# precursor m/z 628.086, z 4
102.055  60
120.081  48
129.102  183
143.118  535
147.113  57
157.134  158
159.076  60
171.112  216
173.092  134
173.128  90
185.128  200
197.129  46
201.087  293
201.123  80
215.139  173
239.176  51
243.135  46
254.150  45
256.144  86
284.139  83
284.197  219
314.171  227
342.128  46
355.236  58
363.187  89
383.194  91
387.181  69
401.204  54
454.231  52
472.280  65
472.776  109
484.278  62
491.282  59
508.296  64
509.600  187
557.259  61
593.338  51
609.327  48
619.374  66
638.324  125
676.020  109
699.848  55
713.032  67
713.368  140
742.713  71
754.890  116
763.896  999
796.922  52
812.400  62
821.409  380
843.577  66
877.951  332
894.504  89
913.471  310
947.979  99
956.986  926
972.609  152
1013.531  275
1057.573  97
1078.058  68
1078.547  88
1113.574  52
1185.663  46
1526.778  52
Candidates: {"GLIAEISALDPEDKYGFAKKSEK": "confident"}
Modified residues: none
Formula: C113H181N27O37
Calculated mass: 2508.3112 Da
Explained intensity: 84%
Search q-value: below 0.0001
Protein: Thioredoxin domain (Amuc_1841, B2UN47)
Protein positions: 189-211
Species: Akkermansia muciniphila
Neutral mass: 2508.315 Da
Fragment matches: {"y13(2+)": 763.896, "y17(2+)": 956.986, "a2": 143.118, "y14(2+)": 821.409, "y15(2+)": 877.951, "y16(2+)": 913.471, "int AE": 201.087, "y18(2+)": 1013.531, "int IAE": 314.171, "b3": 284.197, "b2": 171.112, "int IA": 185.128, "y13(3+)": 509.600, "y1-H2O": 129.102, "int EI-CO": 215.139, "int IA-CO": 157.134, "y3-H2O(2+)": 173.092, "y17(3+)": 638.324, "y13-H2O(2+)": 754.890, "y18(3+)": 676.020, "y17-H2O(2+)": 947.979, "y9": 1057.573, "int IS-CO": 173.128, "y3": 363.187, "y8": 894.504, "int IS": 201.123, "y20(3+)": 742.713, "y19(2+)": 1078.058, "y5": 619.374, "b5": 484.278, "y14-H2O(2+)": 812.400, "imm. E": 102.055, "int SA": 159.076, "y4": 491.282, "b4": 355.236, "y1": 147.113, "int AEIS": 401.204, "y20(2+)": 1113.574, "y13": 1526.778, "y10(2+)": 593.338, "imm. F": 120.081, "y10": 1185.663, "int EI": 243.135, "int DPE": 342.128}

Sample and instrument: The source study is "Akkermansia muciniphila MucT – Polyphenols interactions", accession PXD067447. Taxonomy: Akkermansia muciniphila ATCC BAA-835. Sample details: strain: MucT (ATCC BAA-835); material: cells; medium: basal medium; treatment: vehicle control; time: 21 h. Digestion of the proteins employed trypsin. MS2 spectra: HCD, acquired on Orbitrap Exploris 480.